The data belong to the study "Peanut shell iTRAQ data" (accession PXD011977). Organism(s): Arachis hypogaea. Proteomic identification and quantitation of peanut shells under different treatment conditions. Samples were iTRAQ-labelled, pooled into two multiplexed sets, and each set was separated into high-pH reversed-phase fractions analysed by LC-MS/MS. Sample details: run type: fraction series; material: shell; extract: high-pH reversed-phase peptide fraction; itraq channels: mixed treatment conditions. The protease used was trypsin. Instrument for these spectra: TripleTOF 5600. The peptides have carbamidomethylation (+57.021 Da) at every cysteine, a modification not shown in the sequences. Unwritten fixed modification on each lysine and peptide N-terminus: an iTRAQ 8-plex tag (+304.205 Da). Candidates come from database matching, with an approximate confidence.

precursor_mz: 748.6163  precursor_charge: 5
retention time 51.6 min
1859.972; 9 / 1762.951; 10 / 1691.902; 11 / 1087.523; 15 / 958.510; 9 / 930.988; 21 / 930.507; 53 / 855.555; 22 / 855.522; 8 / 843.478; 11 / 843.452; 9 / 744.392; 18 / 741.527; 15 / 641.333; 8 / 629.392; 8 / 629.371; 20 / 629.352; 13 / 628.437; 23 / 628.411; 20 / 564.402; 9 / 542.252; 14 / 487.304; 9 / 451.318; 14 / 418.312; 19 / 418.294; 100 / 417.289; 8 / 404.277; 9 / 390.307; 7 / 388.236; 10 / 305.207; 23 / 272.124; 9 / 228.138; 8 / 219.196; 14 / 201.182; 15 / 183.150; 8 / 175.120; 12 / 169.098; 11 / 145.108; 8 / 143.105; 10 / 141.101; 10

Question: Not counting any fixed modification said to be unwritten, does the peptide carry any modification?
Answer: No, none to report.

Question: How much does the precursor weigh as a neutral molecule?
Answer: 3738.045 Da, i.e. (m/z − 1.00728) × 5.

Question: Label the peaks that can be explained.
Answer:
141.101: int. PA-CO
169.098: int. PA
175.120: y1
272.124: int. VGD
388.236: y4
390.307: a1
418.294: b1
487.304: y5
542.252: int. PSTQQ
628.437: b3
629.371: y7
741.527: b4
744.392: y8
843.478: y9
855.555: b5
930.507: y16 2+
958.510: y10
1087.523: y11
1691.902: y14
1762.951: y15

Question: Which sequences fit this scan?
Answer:
  IPIINPSTQQVVGDIPAATKEDVDAAVAAAR - 99%